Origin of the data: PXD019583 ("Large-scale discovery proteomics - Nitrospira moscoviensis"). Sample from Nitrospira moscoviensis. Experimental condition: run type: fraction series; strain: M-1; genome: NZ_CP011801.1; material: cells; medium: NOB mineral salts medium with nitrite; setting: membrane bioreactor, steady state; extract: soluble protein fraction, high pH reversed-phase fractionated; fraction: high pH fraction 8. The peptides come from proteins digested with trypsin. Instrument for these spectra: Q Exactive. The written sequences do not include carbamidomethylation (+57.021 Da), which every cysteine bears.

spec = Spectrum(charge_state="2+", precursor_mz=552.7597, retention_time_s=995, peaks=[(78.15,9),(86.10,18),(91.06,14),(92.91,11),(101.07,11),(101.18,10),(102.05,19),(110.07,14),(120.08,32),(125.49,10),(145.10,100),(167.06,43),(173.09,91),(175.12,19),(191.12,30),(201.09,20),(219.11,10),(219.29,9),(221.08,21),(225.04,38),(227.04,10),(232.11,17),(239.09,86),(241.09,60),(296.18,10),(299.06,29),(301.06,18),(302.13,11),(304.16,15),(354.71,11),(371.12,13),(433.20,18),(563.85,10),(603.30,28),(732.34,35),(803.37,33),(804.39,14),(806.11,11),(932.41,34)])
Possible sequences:
1) TAEAEAVEER (prob. 99%)
Measured neutral mass: 1103.505 Da | Order not shown by the fragments: T1-A2, A6-V7
Interpreted peaks: 102.05 = imm E; 145.10 = a2; 173.09 = b2; 175.12 = y1; 302.13 = b3; 304.16 = y2; 433.20 = y3; 603.30 = y5; 732.34 = y6; 803.37 = y7; 932.41 = y8